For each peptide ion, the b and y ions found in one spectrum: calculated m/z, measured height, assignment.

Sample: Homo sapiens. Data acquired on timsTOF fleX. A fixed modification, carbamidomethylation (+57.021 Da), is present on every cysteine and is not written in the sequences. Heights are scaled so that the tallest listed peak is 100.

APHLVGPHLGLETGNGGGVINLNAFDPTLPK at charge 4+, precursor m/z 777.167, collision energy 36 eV
[
| 672.38 | 57 | "b7"
| 804.42 | 14 | "b17^2"
| 809.44 | 44 | "b8"
| 832.93 | 66 | "b18^2"
| 882.46 | 66 | "b19^2"
| 888.48 | 61 | "y8"
| 939.01 | 44 | "b20^2"
| 996.03 | 100 | "b21^2"
| 1002.53 | 95 | "y9"
| 1092.63 | 53 | "b11"
| 1109.59 | 58 | "b23^2"
| 1115.61 | 66 | "y10"
]

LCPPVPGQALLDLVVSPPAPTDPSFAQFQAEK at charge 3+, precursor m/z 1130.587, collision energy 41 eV
[
| 821.42 | 24 | "y7"
| 865.92 | 12 | "y16^2"
| 909.44 | 48 | "y17^2"
| 920.47 | 31 | "b9"
| 958.97 | 71 | "y18^2"
| 1146.63 | 100 | "b11"
]

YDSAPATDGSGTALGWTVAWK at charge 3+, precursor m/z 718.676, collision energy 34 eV
[
| 847.45 | 86 | "y7"
| 960.53 | 100 | "y8"
| 965.38 | 43 | "b10"
| 1022.41 | 59 | "b11"
| 1031.57 | 72 | "y9"
| 1123.45 | 51 | "b12"
| 1194.49 | 71 | "b13"
]

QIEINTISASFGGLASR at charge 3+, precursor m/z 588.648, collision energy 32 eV
[
| 707.38 | 24 | "y7"
| 794.42 | 44 | "y8"
| 865.45 | 9 | "y9"
| 899.48 | 41 | "b8"
| 952.48 | 100 | "y10"
| 970.52 | 15 | "b9"
| 1065.57 | 34 | "y11"
]

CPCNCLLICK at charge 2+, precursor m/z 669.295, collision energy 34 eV
[
| 806.43 | 86 | "y6"
| 918.36 | 100 | "b7"
| 920.47 | 39 | "y7"
| 1031.45 | 23 | "b8"
| 1080.50 | 42 | "y8"
]

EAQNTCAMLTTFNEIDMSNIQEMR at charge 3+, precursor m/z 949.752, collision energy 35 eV
[
| 562.25 | 77 | "y9^2"
| 864.39 | 55 | "y14^2"
| 877.42 | 32 | "y7"
| 906.34 | 71 | "b8"
| 914.91 | 57 | "y15^2"
| 971.46 | 52 | "y16^2"
| 1008.46 | 82 | "y8"
| 1019.43 | 69 | "b9"
| 1036.98 | 61 | "y17^2"
| 1120.48 | 60 | "b10"
| 1123.49 | 100 | "y9"
]

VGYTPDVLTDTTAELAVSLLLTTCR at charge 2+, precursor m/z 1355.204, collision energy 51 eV
[
| 946.49 | 79 | "b9"
| 963.53 | 34 | "y8"
| 1061.52 | 19 | "b10"
| 1062.60 | 69 | "y9"
| 1133.63 | 100 | "y10"
]

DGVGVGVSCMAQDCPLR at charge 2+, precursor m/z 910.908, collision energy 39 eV
[
| 831.37 | 39 | "b9"
| 859.41 | 38 | "y7"
| 962.41 | 28 | "b10"
| 990.45 | 100 | "y8"
| 1033.44 | 11 | "b11"
| 1150.48 | 45 | "y9"
| 1161.50 | 39 | "b12"
| 1237.51 | 54 | "y10"
]

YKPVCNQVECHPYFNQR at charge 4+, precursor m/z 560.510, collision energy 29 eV
[
| 796.36 | 6 | "y12^2"
| 824.40 | 47 | "y6"
| 876.37 | 40 | "y13^2"
| 890.42 | 69 | "b7"
| 925.91 | 19 | "y14^2"
| 961.46 | 100 | "y7"
| 974.43 | 8 | "y15^2"
| 989.49 | 6 | "b8"
| 1118.53 | 6 | "b9"
| 1121.49 | 31 | "y8"
| 1250.54 | 16 | "y9"
| 1278.56 | 15 | "b10"
]